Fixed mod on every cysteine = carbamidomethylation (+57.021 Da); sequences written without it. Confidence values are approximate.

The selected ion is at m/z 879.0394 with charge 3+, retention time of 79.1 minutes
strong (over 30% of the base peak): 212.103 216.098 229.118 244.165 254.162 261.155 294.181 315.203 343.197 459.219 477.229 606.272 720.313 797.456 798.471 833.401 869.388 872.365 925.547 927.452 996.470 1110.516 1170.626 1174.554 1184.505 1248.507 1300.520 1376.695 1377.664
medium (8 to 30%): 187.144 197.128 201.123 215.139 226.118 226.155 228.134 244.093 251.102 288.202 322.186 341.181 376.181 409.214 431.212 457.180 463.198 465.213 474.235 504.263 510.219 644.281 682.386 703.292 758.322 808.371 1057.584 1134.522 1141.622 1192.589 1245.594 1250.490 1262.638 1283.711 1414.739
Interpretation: RPENM[Oxidation]NNFNDYNNYINETDNK (confident, 99%)
Mods: oxidation on M5
Chemical formula: C109H159N33O42S
Calculated monoisotopic mass: 2634.1041 Da
Precursor mass error: -2.9 ppm
Explained intensity: 37%
Protein match: Doublecortin domain-containing protein (A0A3Q0KS32)
Position in protein: 365-385
Protein's organism: Schistosoma mansoni
Stretches of unproven order: R1-P2, E3-M5, N9-D10, Y11-N12, N20-K21
Interpreted peaks:
254.16  b2
261.16  y2
376.18  y3
459.22  y4-H2O
477.23  y4
510.22  b8++
606.27  y5
644.28  b5
703.29  y6-NH3
720.31  y6
758.32  b6
808.37  b7-CH4SO
833.40  y7
872.37  b7
996.47  y8
1110.52  y9
1184.51  b10-CH4SO
1248.51  b10

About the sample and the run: Derived from Schistosoma mansoni. Recorded for this sample: material: male head; time: adult, 45 days after mouse infection; sex: male. The sample was digested using trypsin.